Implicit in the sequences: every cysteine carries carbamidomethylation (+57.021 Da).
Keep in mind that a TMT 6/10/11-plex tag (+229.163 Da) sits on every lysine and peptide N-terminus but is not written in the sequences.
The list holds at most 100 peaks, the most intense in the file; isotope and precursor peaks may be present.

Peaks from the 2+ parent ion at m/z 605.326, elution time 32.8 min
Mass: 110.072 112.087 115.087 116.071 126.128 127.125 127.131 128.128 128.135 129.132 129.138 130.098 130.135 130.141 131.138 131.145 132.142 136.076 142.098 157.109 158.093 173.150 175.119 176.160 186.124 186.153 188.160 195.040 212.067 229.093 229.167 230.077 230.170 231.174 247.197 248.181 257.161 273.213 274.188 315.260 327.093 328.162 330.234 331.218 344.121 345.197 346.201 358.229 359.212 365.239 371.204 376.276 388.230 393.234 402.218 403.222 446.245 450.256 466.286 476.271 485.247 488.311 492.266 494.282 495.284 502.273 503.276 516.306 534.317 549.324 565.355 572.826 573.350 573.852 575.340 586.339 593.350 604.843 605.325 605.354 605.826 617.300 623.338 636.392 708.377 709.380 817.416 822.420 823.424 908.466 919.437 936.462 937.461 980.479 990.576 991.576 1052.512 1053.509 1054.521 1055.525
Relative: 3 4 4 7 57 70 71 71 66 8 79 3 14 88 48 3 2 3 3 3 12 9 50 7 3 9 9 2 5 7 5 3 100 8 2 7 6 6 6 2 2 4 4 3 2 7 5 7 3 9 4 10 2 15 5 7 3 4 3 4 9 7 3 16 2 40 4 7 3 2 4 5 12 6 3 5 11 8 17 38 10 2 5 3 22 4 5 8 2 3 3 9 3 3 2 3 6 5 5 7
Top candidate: YTVDNNVR
Reliability: 0.99
Elemental formula: C49[13C]4H85N14[15N]O17
Matched intensity: 77%
Bonds covered: 7 of 7
Organism: Emiliania huxleyi
Stretches of unproven order: none
Identified fragments:
immonium R-NH3: 112.087
reporter ion: 126.128
reporter ion: 127.125
reporter ion: 127.131
reporter ion: 128.128
reporter ion: 128.135
reporter ion: 129.132
reporter ion: 129.138
reporter ion: 130.135
reporter ion: 130.141
reporter ion: 131.138
reporter ion: 131.145
reporter ion isotope: 132.142
immonium Y: 136.076
y1-H2O: 157.109
y1-NH3: 158.093
y1: 175.119
intact tag: 230.170
intact tag isotope: 231.174
y2-NH3: 257.161
y2: 274.188
NNV internal: 328.162
DNN internal: 344.121
a1: 365.239
y3-NH3: 371.204
y3: 388.230
b1: 393.234
a2: 466.286
b2-H2O: 476.271
y4-NH3: 485.247
b2: 494.282
b2 isotope: 495.284
y4: 502.273
y4 isotope: 503.276
a3: 565.355
b3-H2O: 575.340
b3: 593.350
parent++: 605.325
parent++ isotope: 605.826
y5: 617.300
b4: 708.377
b4 isotope: 709.380
y7: 817.416
b5: 822.420
b5 isotope: 823.424
a6: 908.466
b6-NH3: 919.437
b6: 936.462
b6 isotope: 937.461

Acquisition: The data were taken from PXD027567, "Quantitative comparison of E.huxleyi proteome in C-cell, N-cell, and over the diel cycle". Source species: Emiliania huxleyi. The enzyme used for digestion was trypsin. Note that the data were acquired on Q Exactive HF with HCD fragmentation.